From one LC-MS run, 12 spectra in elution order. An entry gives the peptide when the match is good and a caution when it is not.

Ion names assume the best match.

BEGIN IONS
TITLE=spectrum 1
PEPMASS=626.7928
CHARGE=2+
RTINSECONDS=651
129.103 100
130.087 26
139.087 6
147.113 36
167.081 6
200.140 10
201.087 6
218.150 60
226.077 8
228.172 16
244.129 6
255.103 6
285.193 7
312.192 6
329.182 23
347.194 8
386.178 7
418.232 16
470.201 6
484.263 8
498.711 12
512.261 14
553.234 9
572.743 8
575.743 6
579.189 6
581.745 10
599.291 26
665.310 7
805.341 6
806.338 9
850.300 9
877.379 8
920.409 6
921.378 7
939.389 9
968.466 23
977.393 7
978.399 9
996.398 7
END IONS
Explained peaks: 147.113 -> y1 | 218.150 -> y2 | 347.194 -> y3 | 418.232 -> y4 | 228.172 -> b2 | 129.103 -> y1-H2O | 130.087 -> y1-NH3 | 200.140 -> y2-H2O | 329.182 -> y3-H2O
ID: VKSPELQAEAK + an iron(III) ion in place of three protons (+52.911 Da) (site open) - 90%
Taxon: Homo sapiens
Measured neutral mass: 1251.571 Da

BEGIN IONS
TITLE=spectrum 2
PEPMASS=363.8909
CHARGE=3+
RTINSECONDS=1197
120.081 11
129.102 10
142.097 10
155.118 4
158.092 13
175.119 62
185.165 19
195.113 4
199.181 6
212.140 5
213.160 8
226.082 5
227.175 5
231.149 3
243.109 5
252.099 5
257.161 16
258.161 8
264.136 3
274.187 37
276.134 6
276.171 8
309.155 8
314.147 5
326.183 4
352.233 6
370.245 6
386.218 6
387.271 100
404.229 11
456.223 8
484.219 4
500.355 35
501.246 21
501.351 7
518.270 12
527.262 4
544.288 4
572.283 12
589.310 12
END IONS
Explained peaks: 175.119 -> y1 | 274.187 -> y2 | 387.271 -> y3 | 500.355 -> y4 | 589.310 -> b5 | 158.092 -> y1-NH3 | 257.161 -> y2-NH3 | 370.245 -> y3-NH3 | 572.283 -> b5-NH3 | 185.165 -> internal LV-CO | 195.113 -> internal PP | 199.181 -> internal LL-CO | 213.160 -> internal LV | 227.175 -> internal LL
ID: HPPEKLLVR with an M+1 precursor - 60% or GFLDRLLVR with an M+1 precursor - 35%
Another sequence also explains some of the peaks.
Measured neutral mass: 1088.651 Da (M+1 peak)

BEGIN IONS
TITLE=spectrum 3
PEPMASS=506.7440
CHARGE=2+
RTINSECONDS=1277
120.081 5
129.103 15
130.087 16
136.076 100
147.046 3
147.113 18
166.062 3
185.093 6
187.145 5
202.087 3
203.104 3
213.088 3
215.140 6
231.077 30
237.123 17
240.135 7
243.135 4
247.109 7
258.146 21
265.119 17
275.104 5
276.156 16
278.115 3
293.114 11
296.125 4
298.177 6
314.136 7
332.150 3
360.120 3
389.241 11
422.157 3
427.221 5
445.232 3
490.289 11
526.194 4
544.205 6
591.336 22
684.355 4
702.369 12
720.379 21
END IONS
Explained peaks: 147.113 -> y1 | 276.156 -> y2 | 389.241 -> y3 | 490.289 -> y4 | 591.336 -> y5 | 720.379 -> y6 | 293.114 -> b2 | 422.157 -> b3 | 129.103 -> y1-H2O | 130.087 -> y1-NH3 | 258.146 -> y2-H2O | 702.369 -> y6-H2O | 275.104 -> b2-H2O | 265.119 -> a2 | 185.093 -> internal TT-H2O | 187.145 -> internal TL-CO | 203.104 -> internal TT | 215.140 -> internal TL | 243.135 -> internal LE | 445.232 -> internal ETTL | 136.076 -> immonium Y
ID: (+27.99)-TYETTLEK - 75% or T(+27.99)YETTLEK - 10%
The doubt is over which residue is modified.
Taxon: Homo sapiens
Measured neutral mass: 1011.473 Da

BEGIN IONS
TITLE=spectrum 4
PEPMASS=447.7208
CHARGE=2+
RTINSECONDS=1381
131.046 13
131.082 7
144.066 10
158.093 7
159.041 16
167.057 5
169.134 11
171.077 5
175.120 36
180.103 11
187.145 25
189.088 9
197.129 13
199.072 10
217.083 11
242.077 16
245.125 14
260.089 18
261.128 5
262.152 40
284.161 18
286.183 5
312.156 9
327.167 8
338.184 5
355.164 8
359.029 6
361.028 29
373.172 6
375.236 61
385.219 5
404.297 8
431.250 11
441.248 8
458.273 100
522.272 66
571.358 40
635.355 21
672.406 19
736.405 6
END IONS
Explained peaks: 175.120 -> y1 | 262.152 -> y2 | 375.236 -> y3 | 522.272 -> y4 | 635.355 -> y5 | 736.405 -> y6 | 159.041 -> b1 | 260.089 -> b2 | 373.172 -> b3 | 158.093 -> y1-NH3 | 245.125 -> y2-NH3 | 458.273 -> y4-CH4SO | 571.358 -> y5-CH4SO | 672.406 -> y6-CH4SO | 242.077 -> b2-H2O | 355.164 -> b3-H2O | 131.046 -> a1 | 261.128 -> internal LM(+15.99)
ID: (+43.01)-DTLM(+15.99)ISR - 90%
Precursor error: -0.7 ppm
Bonds covered: 6 of 6
Measured neutral mass: 893.427 Da

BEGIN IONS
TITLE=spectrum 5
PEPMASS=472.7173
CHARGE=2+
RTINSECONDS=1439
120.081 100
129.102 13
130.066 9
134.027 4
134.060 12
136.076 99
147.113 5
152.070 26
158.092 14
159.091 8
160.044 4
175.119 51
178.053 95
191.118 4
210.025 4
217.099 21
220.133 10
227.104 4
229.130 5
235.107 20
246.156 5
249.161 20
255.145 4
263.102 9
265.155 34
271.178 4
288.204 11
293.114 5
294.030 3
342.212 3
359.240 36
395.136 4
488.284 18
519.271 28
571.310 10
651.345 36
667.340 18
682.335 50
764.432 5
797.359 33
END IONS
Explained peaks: 175.119 -> y1 | 288.204 -> y2 | 359.240 -> y3 | 519.271 -> y4 | 682.335 -> y5 | 797.359 -> y6 | 263.102 -> b2 | 158.092 -> y1-NH3 | 271.178 -> y2-NH3 | 342.212 -> y3-NH3 | 235.107 -> a2 | 395.136 -> internal YC(+57.02)A | 120.081 -> immonium F | 136.076 -> immonium Y
ID: FDYC(+57.02)ALR - 99%
Precursor error: -2.3 ppm
Bonds covered: 6 of 6
Measured neutral mass: 943.420 Da

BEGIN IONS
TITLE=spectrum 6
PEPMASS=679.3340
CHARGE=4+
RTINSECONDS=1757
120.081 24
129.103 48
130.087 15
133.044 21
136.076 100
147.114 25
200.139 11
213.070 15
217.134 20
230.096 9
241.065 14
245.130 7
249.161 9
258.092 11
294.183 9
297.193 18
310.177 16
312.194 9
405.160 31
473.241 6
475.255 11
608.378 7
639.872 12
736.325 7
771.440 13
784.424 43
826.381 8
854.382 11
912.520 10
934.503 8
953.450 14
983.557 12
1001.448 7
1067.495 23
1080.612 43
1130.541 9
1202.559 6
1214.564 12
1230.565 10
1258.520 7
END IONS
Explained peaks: 147.114 -> y1 | 310.177 -> y2 | 473.241 -> y3 | 784.424 -> y6 | 912.520 -> y7 | 983.557 -> y8 | 1080.612 -> y9 | 241.065 -> b2 | 736.325 -> b13++ | 129.103 -> y1-H2O | 130.087 -> y1-NH3 | 213.070 -> a2 | 200.139 -> internal AK | 217.134 -> internal PF-CO | 245.130 -> internal PF | 294.183 -> internal PTL-H2O | 297.193 -> internal PAK | 312.194 -> internal PTL | 475.255 -> internal PTLY | 608.378 -> internal PAKPTL | 120.081 -> immonium F | 136.076 -> immonium Y
ID: C(+39.99)PFPSRPDNGFVNYPAKPTLYYK - 40%
Measured neutral mass: 2713.307 Da

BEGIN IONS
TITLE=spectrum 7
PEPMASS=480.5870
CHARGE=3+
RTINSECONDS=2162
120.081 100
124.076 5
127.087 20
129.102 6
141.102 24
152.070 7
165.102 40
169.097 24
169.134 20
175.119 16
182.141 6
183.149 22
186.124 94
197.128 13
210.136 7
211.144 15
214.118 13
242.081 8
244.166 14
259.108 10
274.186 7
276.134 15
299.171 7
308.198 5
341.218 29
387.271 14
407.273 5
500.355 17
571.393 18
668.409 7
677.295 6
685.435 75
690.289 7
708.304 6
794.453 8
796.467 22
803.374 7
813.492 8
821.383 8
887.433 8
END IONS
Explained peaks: no ion series assigned
ID: unassigned
Measured neutral mass: 1438.739 Da

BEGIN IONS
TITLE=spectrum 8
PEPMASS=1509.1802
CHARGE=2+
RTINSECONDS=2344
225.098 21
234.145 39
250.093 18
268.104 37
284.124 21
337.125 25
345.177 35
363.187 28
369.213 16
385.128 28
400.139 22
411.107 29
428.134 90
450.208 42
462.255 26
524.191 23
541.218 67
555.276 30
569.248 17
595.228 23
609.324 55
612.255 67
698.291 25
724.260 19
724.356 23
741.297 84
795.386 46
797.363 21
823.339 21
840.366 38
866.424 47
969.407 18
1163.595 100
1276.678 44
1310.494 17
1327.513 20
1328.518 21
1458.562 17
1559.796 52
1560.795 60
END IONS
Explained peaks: 234.145 -> y2 | 363.187 -> y3 | 462.255 -> y4 | 609.324 -> y5 | 724.356 -> y6 | 795.386 -> y7 | 866.424 -> y8 | 1163.595 -> y11 | 1276.678 -> y12 | 1559.796 -> y15 | 268.104 -> b2 | 428.134 -> b3 | 541.218 -> b4 | 612.255 -> b5 | 741.297 -> b6 | 840.366 -> b7 | 969.407 -> b8 | 1327.513 -> b11 | 1458.562 -> b12 | 345.177 -> y3-H2O | 250.093 -> b2-H2O | 1310.494 -> b11-NH3 | 400.139 -> a3 | 284.124 -> internal PAD | 369.213 -> internal PSLA | 555.276 -> internal PSLAAD | 1328.518 -> b11 iso1 | 1560.795 -> y15 iso1
ID: (+43.01)-SHC(+57.02)IAEVENDEMPADLPSLAADFVESK - 90%
Precursor error: +0.9 ppm
Bonds covered: 18 of 26
Taxon: Homo sapiens
Measured neutral mass: 3016.346 Da

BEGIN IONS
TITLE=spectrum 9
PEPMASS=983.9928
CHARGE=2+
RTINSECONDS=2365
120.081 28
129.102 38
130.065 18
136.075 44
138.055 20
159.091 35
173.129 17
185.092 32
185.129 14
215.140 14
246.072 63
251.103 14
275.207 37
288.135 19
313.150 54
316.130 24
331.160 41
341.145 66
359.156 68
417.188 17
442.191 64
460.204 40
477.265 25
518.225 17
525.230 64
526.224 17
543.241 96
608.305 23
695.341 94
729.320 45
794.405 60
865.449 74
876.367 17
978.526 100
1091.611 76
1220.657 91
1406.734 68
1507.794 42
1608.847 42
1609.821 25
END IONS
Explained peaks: 275.207 -> y2 | 477.265 -> y4 | 608.305 -> y5 | 695.341 -> y6 | 794.405 -> y7 | 865.449 -> y8 | 978.526 -> y9 | 1091.611 -> y10 | 1220.657 -> y11 | 1406.734 -> y12 | 1507.794 -> y13 | 1608.847 -> y14 | 246.072 -> b2 | 359.156 -> b3 | 460.204 -> b4 | 876.367 -> b7 | 129.102 -> y1-H2O | 341.145 -> b3-H2O | 442.191 -> b4-H2O | 543.241 -> b5-H2O | 729.320 -> b6-H2O | 331.160 -> a3 | 185.129 -> internal LA | 215.140 -> internal IT | 288.135 -> internal TW | 316.130 -> internal WE | 518.225 -> internal TTWE | 159.091 -> immonium W
ID: (+43.01)-DSITTWEILAVSMSDKK - 90%
Precursor error: -0.4 ppm
Bonds covered: 13 of 16
Taxon: Homo sapiens
Measured neutral mass: 1965.971 Da

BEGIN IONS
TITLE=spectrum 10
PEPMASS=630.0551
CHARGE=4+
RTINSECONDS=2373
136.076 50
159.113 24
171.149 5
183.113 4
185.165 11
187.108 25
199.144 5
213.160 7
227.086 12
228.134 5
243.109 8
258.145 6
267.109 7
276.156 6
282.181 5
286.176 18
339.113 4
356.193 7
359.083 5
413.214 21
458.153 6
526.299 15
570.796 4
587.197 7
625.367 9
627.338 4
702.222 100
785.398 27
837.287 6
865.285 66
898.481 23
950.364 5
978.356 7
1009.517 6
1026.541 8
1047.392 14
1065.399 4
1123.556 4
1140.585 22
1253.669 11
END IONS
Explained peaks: no ion series assigned
ID: no confident match
Measured neutral mass: 2516.191 Da

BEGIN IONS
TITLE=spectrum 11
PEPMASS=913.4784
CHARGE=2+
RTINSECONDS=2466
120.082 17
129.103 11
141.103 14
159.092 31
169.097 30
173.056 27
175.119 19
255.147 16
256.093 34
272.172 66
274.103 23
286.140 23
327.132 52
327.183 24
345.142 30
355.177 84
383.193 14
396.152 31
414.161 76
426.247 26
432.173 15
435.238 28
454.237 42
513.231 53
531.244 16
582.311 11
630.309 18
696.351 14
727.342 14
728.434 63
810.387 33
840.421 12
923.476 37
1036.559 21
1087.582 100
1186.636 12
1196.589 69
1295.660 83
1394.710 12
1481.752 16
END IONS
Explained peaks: 728.434 -> y7 | 1087.582 -> y10 | 1186.636 -> y11 | 173.056 -> b1 | 286.140 -> b2 | 383.193 -> b3 | 454.237 -> b4 | 129.103 -> y1-H2O | 355.177 -> internal PAW | 120.082 -> immonium F | 159.092 -> immonium W
ID: (+43.01)-EIPAWVPFDPAAQITK - 40%
Measured neutral mass: 1824.942 Da

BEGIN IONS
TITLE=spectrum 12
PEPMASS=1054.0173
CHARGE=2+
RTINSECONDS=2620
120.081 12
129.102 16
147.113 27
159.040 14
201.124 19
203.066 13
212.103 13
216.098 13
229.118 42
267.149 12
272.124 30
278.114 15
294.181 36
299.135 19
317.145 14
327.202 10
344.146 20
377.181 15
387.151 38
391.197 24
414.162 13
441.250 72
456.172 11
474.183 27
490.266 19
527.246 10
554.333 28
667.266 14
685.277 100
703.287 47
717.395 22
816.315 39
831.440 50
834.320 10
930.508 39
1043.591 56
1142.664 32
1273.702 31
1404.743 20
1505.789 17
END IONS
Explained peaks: 147.113 -> y1 | 294.181 -> y2 | 441.250 -> y3 | 554.333 -> y4 | 717.395 -> y5 | 831.440 -> y6 | 930.508 -> y7 | 1043.591 -> y8 | 1142.664 -> y9 | 1273.702 -> y10 | 1404.743 -> y11 | 1505.789 -> y12 | 159.040 -> b1 | 272.124 -> b2 | 387.151 -> b3 | 474.183 -> b4 | 703.287 -> b6 | 129.102 -> y1-H2O | 456.172 -> b4-H2O | 685.277 -> b6-H2O | 816.315 -> b7-H2O | 201.124 -> internal LD-CO | 203.066 -> internal DS | 216.098 -> internal SQ | 229.118 -> internal LD | 278.114 -> internal NY | 299.135 -> internal SQT-H2O | 317.145 -> internal SQT | 327.202 -> internal LVN | 377.181 -> internal VNY | 391.197 -> internal NYI | 490.266 -> internal LVNY | 120.081 -> immonium F
ID: (+43.01)-DLDSQTMMVLVNYIFFK - 90%
Precursor error: +1.6 ppm
Bonds covered: 16 of 16
Taxon: Homo sapiens
Measured neutral mass: 2106.020 Da

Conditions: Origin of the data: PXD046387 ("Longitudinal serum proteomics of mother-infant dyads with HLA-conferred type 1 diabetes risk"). The sample analysed here came from Homo sapiens. Serum proteomes were profiled longitudinally in mother-infant dyads with HLA-conferred type 1 diabetes susceptibility, where infants were weaned to extensively hydrolyzed or regular infant formula. Maternal samples were taken in pregnancy, at delivery and postpartum, and infant samples from cord blood onward, to study feeding effects, dyad correlations and perinatal and age-related changes. Proteolysis: trypsin. Instrument: Q Exactive HF; fragmentation: HCD.